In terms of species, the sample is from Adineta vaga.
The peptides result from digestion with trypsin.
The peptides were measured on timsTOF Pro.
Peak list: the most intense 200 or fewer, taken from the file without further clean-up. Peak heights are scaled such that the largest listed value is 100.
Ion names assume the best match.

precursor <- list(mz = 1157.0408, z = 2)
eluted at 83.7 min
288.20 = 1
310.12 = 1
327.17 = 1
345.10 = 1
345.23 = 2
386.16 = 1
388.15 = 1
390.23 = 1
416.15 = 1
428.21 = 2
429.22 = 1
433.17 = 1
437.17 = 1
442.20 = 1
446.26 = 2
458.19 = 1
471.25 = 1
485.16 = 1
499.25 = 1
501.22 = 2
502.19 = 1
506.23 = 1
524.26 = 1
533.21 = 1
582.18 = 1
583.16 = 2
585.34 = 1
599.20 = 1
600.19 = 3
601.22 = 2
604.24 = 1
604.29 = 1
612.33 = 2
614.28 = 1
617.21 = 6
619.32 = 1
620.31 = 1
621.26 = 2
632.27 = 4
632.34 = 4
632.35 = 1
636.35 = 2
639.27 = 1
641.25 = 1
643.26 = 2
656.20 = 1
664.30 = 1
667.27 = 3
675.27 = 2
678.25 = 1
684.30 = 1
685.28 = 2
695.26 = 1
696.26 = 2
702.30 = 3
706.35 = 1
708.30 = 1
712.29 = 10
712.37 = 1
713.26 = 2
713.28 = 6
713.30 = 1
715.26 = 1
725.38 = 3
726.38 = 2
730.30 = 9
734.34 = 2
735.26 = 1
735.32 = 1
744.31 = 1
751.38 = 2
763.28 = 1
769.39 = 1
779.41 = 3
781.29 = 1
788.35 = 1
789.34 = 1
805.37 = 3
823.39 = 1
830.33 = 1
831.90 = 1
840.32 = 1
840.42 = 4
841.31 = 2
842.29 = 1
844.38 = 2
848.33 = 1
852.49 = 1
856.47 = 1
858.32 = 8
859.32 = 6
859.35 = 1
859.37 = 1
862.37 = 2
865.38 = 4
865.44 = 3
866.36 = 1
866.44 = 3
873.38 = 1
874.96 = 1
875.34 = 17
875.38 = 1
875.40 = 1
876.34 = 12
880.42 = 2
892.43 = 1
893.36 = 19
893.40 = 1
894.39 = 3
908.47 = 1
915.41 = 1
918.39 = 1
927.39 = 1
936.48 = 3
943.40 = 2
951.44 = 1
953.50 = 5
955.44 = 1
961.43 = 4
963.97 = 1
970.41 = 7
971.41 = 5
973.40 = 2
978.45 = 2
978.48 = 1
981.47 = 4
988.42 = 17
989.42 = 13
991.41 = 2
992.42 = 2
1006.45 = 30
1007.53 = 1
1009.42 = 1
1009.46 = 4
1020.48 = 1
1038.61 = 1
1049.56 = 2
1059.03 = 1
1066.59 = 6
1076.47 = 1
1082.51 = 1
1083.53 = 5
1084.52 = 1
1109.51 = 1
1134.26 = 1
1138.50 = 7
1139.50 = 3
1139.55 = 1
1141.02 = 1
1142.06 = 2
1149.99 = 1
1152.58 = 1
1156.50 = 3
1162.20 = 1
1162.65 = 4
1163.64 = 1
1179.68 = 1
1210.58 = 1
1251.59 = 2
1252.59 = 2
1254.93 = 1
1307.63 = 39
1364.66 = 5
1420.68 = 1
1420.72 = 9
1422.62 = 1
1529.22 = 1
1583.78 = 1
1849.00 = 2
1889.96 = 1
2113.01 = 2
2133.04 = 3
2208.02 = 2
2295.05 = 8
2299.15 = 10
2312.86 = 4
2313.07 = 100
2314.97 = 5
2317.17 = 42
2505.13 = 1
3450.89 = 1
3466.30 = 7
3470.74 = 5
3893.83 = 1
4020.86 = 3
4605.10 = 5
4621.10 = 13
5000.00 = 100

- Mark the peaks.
  446.26 (y4), 632.34 (y5), 779.41 (y6), 981.47 (y8), 1082.51 (y9), 1210.58 (y10), 1307.63 (y11), 1420.72 (y12), 1583.78 (y13), 388.15 (b4), 502.19 (b5), 617.21 (b6), 730.30 (b7), 893.36 (b8), 1006.45 (b9), 840.42 (y14-NH3++), 2208.02 (y19-H2O), 485.16 (b5-NH3), 599.20 (b6-H2O), 600.19 (b6-NH3), 712.29 (b7-H2O), 713.26 (b7-NH3), 875.34 (b8-H2O), 988.42 (b9-H2O), 2313.07 (p), 327.17 (int. PQT), 345.10 (int. DND), 429.22 (int. WEI), 458.19 (int. DNDL), 506.23 (int. NDLY), 876.34 (b8-H2O isotope), 989.42 (b9-H2O isotope)

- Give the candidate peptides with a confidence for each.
  SNADNDLYLPQTDSFWEIGK (0.99)

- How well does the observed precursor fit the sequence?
  Error +3.2 ppm vs. calculated m/z 1157.0371.

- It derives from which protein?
  Uncharacterized protein (EDS130_LOCUS10989, A0A814BDL5, Adineta ricciae), residues 9 to 28 (shared; other genes: 7).

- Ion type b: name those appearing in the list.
  b4, b5, b6, b7, b8 and b9.